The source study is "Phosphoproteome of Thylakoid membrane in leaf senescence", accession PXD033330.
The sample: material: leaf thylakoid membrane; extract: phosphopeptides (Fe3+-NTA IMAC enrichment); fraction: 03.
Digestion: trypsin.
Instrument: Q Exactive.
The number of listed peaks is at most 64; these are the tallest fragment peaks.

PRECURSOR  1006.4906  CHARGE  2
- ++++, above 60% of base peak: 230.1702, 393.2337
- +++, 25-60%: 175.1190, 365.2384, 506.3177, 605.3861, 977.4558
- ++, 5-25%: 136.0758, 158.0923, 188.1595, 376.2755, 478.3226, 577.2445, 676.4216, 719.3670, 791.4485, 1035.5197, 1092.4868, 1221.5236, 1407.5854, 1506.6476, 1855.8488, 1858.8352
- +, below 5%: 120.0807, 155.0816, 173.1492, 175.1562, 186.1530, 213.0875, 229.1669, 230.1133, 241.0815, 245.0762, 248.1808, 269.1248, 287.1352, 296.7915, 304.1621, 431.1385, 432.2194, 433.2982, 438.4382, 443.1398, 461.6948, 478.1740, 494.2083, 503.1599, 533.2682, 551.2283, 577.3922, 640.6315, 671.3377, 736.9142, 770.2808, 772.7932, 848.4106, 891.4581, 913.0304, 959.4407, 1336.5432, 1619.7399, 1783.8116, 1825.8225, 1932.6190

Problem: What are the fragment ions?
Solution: 175.1190 = y1, 304.1621 = y2, 432.2194 = y3, 533.2682 = y4, 719.3670 = y6, 848.4106 = y7, 977.4558 = y8, 1092.4868 = y9, 1221.5236 = y10, 1336.5432 = y11, 1407.5854 = y12, 1506.6476 = y13, 1619.7399 = y14, 393.2337 = b1, 506.3177 = b2, 605.3861 = b3, 676.4216 = b4, 791.4485 = b5, 1035.5197 = b7, 158.0923 = y1-NH3, 287.1352 = y2-NH3, 959.4407 = y8-H2O, 365.2384 = a1, 478.3226 = a2, 577.3922 = a3, 230.1133 = internal-TQ, 245.0762 = internal-DE, 431.1385 = internal-ADED, 503.1599 = internal-EDEE, 136.0758 = immonium Y, 230.1702 = whole tag

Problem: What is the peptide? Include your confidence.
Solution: (+229.16)-YLVADEDEESVTQER
Confidence in the match: 0.99

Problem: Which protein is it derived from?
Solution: Uncharacterized protein (At1g59710, A0A384L969), residues 19 to 33.

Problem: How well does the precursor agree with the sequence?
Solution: Using the theoretical m/z of 1006.4865, one obtains an error of +4.1 ppm.

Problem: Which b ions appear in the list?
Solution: b1, b2, b3, b4, b5 and b7.